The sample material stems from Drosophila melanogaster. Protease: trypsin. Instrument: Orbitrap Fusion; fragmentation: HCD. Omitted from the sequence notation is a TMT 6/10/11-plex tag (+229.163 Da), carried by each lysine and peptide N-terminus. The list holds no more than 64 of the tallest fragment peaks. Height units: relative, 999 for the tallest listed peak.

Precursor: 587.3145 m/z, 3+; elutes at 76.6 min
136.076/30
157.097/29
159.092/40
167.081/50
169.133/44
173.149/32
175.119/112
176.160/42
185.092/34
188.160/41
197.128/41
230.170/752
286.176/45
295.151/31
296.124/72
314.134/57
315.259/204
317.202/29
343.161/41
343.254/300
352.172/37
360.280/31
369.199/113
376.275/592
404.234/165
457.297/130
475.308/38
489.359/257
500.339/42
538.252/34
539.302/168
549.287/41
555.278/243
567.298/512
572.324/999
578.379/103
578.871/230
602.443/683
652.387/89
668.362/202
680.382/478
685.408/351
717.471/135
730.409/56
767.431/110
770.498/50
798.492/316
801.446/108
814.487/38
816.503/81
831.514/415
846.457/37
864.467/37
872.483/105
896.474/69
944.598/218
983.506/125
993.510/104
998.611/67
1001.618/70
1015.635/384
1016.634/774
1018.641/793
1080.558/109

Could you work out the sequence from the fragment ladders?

A precursor at m/z 587.3145 with charge 3+ means a neutral mass of 1758.922 Da.

From the C-terminus, the y series, with water plus one proton (19.018) as its origin:
y1 175.119: +156.101 = R
y3 369.199: +194.080 = a gap that may be G + H (this step gives no order)
y4 555.278: +186.079 = W
y5 668.362: +113.084 = L/I
y6 767.431: +99.069 = V
y7 896.474: +129.043 = E
y8 983.506: +87.032 = S
y9 1080.558: +97.052 = P
MH+ exceeds the last y ion by 679.37, corresponding to a stretch of undetermined residues

b ladder from the N-terminus, baseline proton = 1.007:
b1 317.202: +316.195 = S with the terminal +229.16
b2 404.234: +87.032 = S
b3 567.298: +163.064 = Y
b4 680.382: +113.084 = L/I
b6 864.467: +184.085 = a gap that may be P + S (this step gives no order)
b7 993.510: +129.043 = E

Together the steps give SSYLPSEVLW<gap 194.080>R, with each open stretch written as its mass. Each L may be isoleucine.

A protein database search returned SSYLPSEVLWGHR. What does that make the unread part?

Gap 194.080 -> GH (194.080)
Whole peptide: calculated 1758.926 Da, measured 1758.922.

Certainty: 0.99
Ions assigned: {"175.119": "y1+", "369.199": "y3+", "555.278": "y4+", "668.362": "y5+", "767.431": "y6+", "896.474": "y7+", "983.506": "y8+", "1080.558": "y9+", "317.202": "b1+", "404.234": "b2+", "567.298": "b3+", "680.382": "b4+", "864.467": "b6+", "993.510": "b7+", "295.151": "y2-NH3+", "352.172": "y3-NH3+", "538.252": "y4-NH3+", "549.287": "b3-H2O+", "846.457": "b6-H2O+", "539.302": "a3+", "652.387": "a4+", "296.124": "int PSE-H2O", "314.134": "int PSE", "136.076": "Y immonium", "159.092": "W immonium", "230.170": "intact tag"}